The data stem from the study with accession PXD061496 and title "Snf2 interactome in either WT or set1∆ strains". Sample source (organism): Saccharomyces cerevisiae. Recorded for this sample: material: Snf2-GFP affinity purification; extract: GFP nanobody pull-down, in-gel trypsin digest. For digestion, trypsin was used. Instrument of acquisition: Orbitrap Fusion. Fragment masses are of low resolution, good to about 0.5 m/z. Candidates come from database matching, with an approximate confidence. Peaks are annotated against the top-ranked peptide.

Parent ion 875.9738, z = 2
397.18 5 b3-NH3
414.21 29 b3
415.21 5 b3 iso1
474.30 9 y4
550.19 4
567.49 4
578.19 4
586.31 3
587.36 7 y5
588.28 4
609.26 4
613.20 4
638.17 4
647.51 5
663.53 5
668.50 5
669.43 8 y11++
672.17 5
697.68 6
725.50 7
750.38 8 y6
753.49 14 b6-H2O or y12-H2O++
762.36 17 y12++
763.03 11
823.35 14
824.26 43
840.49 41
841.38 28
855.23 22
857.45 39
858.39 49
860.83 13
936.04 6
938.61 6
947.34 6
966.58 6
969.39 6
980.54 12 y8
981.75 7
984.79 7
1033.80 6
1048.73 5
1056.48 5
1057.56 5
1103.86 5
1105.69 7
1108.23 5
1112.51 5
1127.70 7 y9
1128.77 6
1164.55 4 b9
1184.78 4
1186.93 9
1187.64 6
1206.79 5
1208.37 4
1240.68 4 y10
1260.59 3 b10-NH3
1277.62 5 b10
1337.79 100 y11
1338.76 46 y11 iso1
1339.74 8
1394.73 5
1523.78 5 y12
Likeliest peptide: NLE(+57.02)PLFETYLSVLR
Certainty: high, 90%
Not ruled out: none found
Mods: carbamidomethylation on E3 | Precursor error: +1.7 ppm | Share of listed intensity explained: 39% | Backbone bonds with an ion: 8 of 13 | Residues the ladder does not order: N1-L2, E7-T8, S11-R14